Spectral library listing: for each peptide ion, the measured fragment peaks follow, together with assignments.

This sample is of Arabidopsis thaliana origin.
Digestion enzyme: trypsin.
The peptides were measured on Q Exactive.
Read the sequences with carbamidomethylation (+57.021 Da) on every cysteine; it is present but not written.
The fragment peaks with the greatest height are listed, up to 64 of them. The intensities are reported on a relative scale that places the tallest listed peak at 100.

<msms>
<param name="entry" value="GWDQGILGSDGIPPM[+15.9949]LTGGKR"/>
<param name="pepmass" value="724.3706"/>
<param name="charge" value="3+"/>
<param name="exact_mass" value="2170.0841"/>
<mz_values>1401.716 1337.715 1181.551 1142.635 972.533 964.502 956.475 938.433 908.535 890.504 875.482 871.456 842.963 811.482 798.416 778.421 772.387 757.903 734.422 714.421 701.350 657.295 639.286 631.393 629.308 612.279 602.281 555.263 527.202 525.261 518.307 515.286 486.771 454.771 438.246</mz_values>
<intensity_values>10 6 6 5 100 5 3 3 52 3 13 7 5 12 2 3 10 5 2 3 8 2 3 5 3 3 4 3 2 3 4 5 70 20 10</intensity_values>
<ion>"y14" "y14-CH4SO" "b12-H2O" "y11" "y9" "y19^2+" "" "" "y9-CH4SO" "" "y8" "" "y17^2+" "y8-CH4SO" "" "y7" "" "y15^2+" "" "" "y14^2+" "b6" "b6-H2O" "y6" "a6" "" "" "" "" "" "y5" "" "y9^2+" "y9-CH4SO^2+" "y8^2+"</ion>
</msms>
Confidence: almost certain, 99%

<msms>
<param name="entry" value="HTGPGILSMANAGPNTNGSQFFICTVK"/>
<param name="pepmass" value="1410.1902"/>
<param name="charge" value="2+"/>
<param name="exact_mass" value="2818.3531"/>
<mz_values>2200.023 2144.000 2052.962 1925.895 1854.864 1740.834 1669.806 1633.780 1612.791 1401.177 1300.643 1291.636 1207.591 1186.606 1150.578 1129.522 1079.533 965.493 944.936 914.478 894.456 767.416 763.413 745.415 697.295 676.386 658.375 620.349 563.297 545.290 507.263</mz_values>
<intensity_values>24 21 20 17 20 14 50 8 16 100 5 8 17 5 21 4 8 10 3 6 8 8 4 2 2 7 2 6 4 3 13</intensity_values>
<ion>"b22" "y20" "b21" "" "" "y16" "y15" "b17" "y14" "precursor-H2O^2+" "y11" "" "b13" "y10" "b12" "" "b11" "b10" "b20-NH3^2+" "y7" "b9" "y6" "b8" "" "" "b7" "b7-H2O" "y5" "b6" "b6-H2O" "y4"</ion>
</msms>
Confidence: almost certain, 99%